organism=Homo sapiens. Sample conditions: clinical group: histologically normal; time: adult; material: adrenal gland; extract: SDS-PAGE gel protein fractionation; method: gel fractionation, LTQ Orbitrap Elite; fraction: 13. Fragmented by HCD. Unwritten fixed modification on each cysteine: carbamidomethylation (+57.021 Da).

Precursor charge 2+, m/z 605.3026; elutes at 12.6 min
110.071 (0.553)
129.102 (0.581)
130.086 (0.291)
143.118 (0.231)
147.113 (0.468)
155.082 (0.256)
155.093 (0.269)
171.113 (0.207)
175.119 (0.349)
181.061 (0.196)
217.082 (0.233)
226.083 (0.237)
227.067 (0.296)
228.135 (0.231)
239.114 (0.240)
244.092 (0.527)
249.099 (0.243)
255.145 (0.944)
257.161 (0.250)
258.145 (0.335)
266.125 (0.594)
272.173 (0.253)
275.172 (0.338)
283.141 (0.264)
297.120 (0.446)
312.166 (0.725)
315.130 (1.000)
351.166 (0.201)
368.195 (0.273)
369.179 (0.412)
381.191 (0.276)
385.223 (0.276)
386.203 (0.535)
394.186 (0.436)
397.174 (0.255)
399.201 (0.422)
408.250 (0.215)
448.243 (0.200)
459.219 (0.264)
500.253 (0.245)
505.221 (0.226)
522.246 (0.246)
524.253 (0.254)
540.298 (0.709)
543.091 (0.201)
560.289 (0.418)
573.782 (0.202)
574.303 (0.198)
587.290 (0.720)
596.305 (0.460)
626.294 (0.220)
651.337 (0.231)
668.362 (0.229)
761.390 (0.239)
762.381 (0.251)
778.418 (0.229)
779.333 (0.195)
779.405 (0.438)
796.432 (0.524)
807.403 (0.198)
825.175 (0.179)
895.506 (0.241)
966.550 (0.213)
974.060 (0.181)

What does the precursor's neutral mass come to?
Evaluating 2 × (m/z − 1.00728) gives 1208.591 Da.

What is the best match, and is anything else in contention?
QDAVQQHQQK
Match probability: 99%
Could also be: -

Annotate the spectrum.
110.071 (immonium H), 129.102 (y1-H2O), 130.086 (y1-NH3), 147.113 (y1), 226.083 (b2-H2O), 227.067 (b2-NH3), 244.092 (b2), 257.161 (y2-H2O), 258.145 (y2-NH3), 275.172 (y2), 297.120 (b3-H2O), 315.130 (b3), 385.223 (y3-H2O), 386.203 (y3-NH3), 394.186 (QQH internal), 397.174 (b4-NH3), 448.243 (y7++), 459.219 (b8-H2O++), 522.246 (QQHQ internal), 524.253 (b5-H2O), 540.298 (y4), 596.305 (parent-H2O++)

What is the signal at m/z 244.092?
The ion observed at m/z 244.092 is b2. It represents the first 2 residues (QD), charge 1+.

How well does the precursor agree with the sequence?
That is an error of +0.7 ppm, since the calculated m/z is 605.3022.

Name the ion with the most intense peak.
The peak at m/z 315.130 is assigned to b3, which represents the first 3 residues (QDA), charge 1+.